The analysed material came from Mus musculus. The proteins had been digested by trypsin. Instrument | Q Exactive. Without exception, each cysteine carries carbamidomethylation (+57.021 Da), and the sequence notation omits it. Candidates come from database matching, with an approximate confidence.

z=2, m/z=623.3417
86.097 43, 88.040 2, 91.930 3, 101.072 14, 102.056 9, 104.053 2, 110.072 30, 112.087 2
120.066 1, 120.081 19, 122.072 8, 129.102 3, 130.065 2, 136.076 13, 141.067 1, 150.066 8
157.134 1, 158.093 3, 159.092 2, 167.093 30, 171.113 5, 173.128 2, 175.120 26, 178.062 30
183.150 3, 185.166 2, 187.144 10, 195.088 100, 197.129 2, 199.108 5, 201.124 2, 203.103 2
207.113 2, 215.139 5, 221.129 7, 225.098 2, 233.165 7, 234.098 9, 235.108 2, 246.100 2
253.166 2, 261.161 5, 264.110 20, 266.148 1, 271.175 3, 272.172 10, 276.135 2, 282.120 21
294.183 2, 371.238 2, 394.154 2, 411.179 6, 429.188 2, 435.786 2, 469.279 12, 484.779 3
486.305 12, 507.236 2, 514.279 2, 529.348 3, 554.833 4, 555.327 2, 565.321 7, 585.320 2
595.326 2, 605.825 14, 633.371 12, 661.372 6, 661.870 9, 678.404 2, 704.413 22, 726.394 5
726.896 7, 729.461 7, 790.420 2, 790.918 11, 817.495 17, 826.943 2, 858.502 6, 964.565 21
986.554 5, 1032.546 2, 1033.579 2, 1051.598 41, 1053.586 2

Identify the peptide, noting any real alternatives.
GHSFLAFPTLR
Estimated confidence: 0.99

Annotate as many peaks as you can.
86.10 imm. L/I, 110.07 imm. H, 112.09 imm. R-17, 120.08 imm. F, 158.09 y1-17, 167.09 a2, 171.11 int. PT-28, 175.12 y1, 187.14 int. TL-28, 195.09 b2, 197.13 int. TL-18, 199.11 int. PT, 207.11 int. SF-28, 215.14 int. TL, 225.10 int. HS, 233.17 int. FL-28, 235.11 int. SF, 261.16 int. FL, 264.11 b3-18, 271.18 y2-17, 282.12 b3, 371.24 y3-18, 411.18 b4-18, 429.19 b4, 469.28 y4-17, 486.31 y4, 633.37 y5, 704.41 y6, 817.50 y7, 964.57 y8, 1033.58 y9-18, 1051.60 y9

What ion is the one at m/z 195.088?
The m/z 195.088 peak is b2, meaning the first 2 residues (GH), charge 1+.